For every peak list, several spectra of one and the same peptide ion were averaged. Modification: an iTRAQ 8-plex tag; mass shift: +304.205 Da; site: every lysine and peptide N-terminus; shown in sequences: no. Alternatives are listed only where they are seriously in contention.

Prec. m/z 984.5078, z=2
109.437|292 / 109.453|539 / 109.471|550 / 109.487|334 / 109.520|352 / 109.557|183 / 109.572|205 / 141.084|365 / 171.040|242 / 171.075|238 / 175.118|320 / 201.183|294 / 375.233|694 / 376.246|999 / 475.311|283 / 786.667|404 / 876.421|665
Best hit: AVLM[Oxidation]DLEPGTMDSIR (0.45) / AVLM[Oxidation]DLEPGTMDSLR (0.45)
I/L variants: identical fragment masses.
Peak assignments for the first candidate: 175.118 -> y1; 375.233 -> y3; 376.246 -> b1; 475.311 -> b2; 876.421 -> y8

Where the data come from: Sample organism: Arabidopsis thaliana. The spectra were recorded with HCD fragmentation.